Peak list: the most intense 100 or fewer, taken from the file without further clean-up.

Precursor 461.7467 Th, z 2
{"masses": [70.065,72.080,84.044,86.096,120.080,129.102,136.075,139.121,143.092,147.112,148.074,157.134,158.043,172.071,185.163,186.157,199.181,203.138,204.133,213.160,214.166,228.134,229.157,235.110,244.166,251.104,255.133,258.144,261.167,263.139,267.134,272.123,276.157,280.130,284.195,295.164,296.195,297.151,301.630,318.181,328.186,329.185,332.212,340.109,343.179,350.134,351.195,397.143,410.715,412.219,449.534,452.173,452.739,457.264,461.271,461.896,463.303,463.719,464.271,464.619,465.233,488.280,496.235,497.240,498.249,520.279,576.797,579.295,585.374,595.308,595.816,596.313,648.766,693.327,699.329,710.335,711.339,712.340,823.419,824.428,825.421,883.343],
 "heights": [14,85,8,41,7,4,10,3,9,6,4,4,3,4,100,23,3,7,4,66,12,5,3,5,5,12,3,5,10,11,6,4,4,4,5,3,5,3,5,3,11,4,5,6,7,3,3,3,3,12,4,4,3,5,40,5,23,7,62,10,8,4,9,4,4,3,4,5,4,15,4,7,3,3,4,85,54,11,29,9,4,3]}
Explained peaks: y(1) 147.112 | y(2) 276.157 | y(4) 496.235 | y(5) 595.308 | y(6) 710.335 | y(7) 823.419 | y(7)++ 412.219 | b(2) 213.160 | b(3) 328.186 | y(1)-H2O 129.102 | y(2)-H2O 258.144 | a(2) 185.163 | precursor-H2O++ 452.739 | int(DVG) 272.123 | int(GYE) 350.134 | imm V 72.080 | imm E-H2O 84.044 | imm L/I 86.096 | imm Y 136.075 | y(4) isotope 497.240 | y(5) isotope 596.313 | y(6) isotope 711.339 | y(6) 2nd isotope 712.340 | y(7) isotope 824.428
Assignment: VLDVGYEK
Match confidence: 0.99
Runners-up: none
Elemental formula: C42H67N9O14
Error: -2.1 ppm
Backbone bonds with an ion: 6 of 7
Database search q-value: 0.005
Protein: Small ribosomal subunit protein uS2 (rpsB, G4T1V4)
Protein positions: 164-171
Species: Methylotuvimicrobium alcaliphilum
Neutral mass: 921.479 Da
Order not fixed by the main ion series: G5-Y6

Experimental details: The sample derives from Methylotuvimicrobium alcaliphilum 20Z. Recorded for this sample: material: cells; medium: Pi medium with methane. Proteolytic enzyme: trypsin. Instrument of acquisition: 6550 iFunnel Q-TOF LC/MS.